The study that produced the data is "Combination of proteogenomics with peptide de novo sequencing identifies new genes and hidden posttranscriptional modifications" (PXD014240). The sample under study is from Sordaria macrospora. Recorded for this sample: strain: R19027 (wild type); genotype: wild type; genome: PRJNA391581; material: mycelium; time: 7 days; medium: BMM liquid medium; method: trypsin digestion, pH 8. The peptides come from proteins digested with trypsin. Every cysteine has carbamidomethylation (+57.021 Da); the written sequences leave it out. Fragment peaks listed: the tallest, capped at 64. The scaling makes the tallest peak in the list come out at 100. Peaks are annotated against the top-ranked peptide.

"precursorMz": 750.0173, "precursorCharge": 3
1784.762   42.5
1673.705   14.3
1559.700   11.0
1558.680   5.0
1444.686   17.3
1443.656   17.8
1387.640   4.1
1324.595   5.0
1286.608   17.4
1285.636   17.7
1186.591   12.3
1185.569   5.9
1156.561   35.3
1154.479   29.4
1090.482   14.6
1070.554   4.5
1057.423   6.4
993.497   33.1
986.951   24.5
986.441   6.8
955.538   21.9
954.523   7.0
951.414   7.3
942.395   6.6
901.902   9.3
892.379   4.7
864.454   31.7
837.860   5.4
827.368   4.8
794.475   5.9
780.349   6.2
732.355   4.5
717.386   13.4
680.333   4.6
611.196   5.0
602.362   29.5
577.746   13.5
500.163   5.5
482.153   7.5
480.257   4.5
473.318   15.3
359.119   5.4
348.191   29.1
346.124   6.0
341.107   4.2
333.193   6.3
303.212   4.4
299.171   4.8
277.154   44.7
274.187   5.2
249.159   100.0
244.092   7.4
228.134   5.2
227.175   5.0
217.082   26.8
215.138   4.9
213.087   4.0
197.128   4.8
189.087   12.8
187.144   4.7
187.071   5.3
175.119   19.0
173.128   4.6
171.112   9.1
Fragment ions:
171.112 int AV
175.119 y1
187.071 int EG
228.134 int VQ
244.092 int QD
249.159 a2
277.154 b2
299.171 int AVQ
303.212 y2
348.191 b3
359.119 int QDD
473.318 y4
602.362 y5
717.386 y6
864.454 y7
892.379 y15-H2O++
986.441 y17++
993.497 y8
1156.561 y9
1443.656 y12
1558.680 y13
1673.705 y14
1784.762 y15-NH3
Plausible peptides:
#1 YIAVQDDGTEYEFDEGLKR [0.99]
Mods: none; Error: -1.4 ppm; Matched intensity: 56%; Source protein: RRM domain-containing protein (SMACR_05729, A0A8S8ZG48); Protein positions: 36-54; Taxon: Sordaria macrospora; Residues the ladder does not order: Y1-I2, V4-Q5, G8-E10, G16-L17